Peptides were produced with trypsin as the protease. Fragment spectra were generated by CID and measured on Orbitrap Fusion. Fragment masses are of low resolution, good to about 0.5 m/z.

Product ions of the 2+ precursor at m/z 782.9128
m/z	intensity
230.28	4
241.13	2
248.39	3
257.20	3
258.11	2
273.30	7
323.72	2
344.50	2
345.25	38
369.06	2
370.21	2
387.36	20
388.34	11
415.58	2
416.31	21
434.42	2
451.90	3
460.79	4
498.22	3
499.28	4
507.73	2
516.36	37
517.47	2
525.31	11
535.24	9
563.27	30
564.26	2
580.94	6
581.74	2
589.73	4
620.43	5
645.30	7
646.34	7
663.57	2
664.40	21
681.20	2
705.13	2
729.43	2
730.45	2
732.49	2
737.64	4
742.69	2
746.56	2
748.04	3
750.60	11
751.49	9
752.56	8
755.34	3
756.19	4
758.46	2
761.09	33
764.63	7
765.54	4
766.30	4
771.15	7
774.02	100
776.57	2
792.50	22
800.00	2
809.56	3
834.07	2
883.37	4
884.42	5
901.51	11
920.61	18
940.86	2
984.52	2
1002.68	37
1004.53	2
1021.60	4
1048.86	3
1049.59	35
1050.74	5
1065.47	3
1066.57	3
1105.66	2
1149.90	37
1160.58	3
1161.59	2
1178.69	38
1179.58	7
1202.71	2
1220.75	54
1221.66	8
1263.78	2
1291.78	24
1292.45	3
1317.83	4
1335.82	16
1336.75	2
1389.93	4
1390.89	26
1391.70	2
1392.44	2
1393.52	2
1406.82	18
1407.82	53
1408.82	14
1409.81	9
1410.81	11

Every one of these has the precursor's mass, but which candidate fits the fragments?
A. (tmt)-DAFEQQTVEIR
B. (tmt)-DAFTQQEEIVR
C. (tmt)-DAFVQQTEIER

Best fit: B
Matched b and y ion counts: 9 for A, 17 for B and 10 for C.

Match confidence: very high
Annotation: {"parent-H2O^2+": 774.02, "y10": 1220.75, "b1": 345.25, "b8": 1178.69, "y9": 1149.90, "y4": 516.36, "y8": 1002.68, "b7": 1049.59, "b3": 563.27, "b10": 1390.89, "b9": 1291.78, "b5": 792.50, "b4": 664.40, "b2": 416.31, "y3": 387.36, "b6": 920.61, "y7": 901.51, "a3": 535.24, "y10 M+1": 1221.66, "b8 M+1": 1179.58, "b7 M+1": 1050.74, "y4-NH3": 499.28, "a7": 1021.60, "y2-NH3": 257.20, "b8-H2O": 1160.58, "b10 M+1": 1391.70, "y4 M+1": 517.47, "b3 M+1": 564.26, "y10-H2O": 1202.71}